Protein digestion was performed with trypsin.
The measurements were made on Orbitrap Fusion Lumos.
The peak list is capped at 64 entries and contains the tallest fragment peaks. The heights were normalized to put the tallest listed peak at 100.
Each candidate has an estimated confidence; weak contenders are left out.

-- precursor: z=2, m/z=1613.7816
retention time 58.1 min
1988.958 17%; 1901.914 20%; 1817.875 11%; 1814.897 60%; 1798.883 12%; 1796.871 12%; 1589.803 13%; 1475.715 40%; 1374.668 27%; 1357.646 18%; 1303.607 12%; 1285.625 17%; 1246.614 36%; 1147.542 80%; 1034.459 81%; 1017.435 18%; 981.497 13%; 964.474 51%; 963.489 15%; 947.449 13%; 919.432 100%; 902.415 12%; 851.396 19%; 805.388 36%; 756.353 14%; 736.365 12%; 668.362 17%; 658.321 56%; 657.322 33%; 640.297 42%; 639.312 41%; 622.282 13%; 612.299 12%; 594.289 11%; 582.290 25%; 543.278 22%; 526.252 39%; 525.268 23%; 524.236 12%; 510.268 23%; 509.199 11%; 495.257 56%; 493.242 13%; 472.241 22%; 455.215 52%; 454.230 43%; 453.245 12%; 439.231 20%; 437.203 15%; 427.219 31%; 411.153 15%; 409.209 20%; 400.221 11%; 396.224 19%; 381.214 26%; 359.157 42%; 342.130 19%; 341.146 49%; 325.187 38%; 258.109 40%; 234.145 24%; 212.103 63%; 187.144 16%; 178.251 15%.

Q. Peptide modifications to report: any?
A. No.

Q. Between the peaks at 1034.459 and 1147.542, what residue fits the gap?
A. With a residue mass of 113.084, leucine or isoleucine (L/I) matches the gap of 113.083.

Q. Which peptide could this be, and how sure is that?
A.
  QETIANPNIAGESSPELTQVIDNFYNFSK: 99%

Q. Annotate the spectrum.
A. 212.10 [internal-NP]; 234.15 [y2]; 258.11 [b2]; 325.19 [internal-PNI]; 341.15 [b3-H2O]; 342.13 [b3-NH3]; 359.16 [b3]; 381.21 [y3]; 396.22 [internal-IANP]; 400.22 [internal-TIAN]; 427.22 [internal-SPEL]; 439.23 [internal-NPNI]; 453.25 [internal-PNIAG]; 454.23 [b4-H2O]; 455.22 [b4-NH3]; 472.24 [b4]; 495.26 [y4]; 525.27 [b5-H2O]; 526.25 [b5-NH3]; 543.28 [b5]; 582.29 [internal-PNIAGE]; 639.31 [b6-H2O]; 640.30 [b6-NH3]; 657.32 [b6]; 658.32 [y5]; 668.36 [internal-PELTQV]; 736.37 [b7-H2O]; 805.39 [y6]; 851.40 [b8-NH3]; 919.43 [y7]; 963.49 [b9-H2O]; 964.47 [b9-NH3]; 981.50 [b9]; 1017.44 [y8-NH3]; 1034.46 [y8]; 1147.54 [y9]; 1246.61 [y10]; 1285.63 [y23++]; 1357.65 [y11-NH3]; 1374.67 [y11]; 1475.72 [y12]; 1814.90 [y15]; 1901.91 [y16]; 1988.96 [y17]

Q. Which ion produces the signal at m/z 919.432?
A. You are looking at y7 at m/z 919.432, which corresponds to the last 7 residues (NFYNFSK), charge 1+.

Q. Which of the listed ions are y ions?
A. y2, y3, y4, y5, y6, y7, y8, y9, y10, y11, y12, y15, y16, y17 and y23.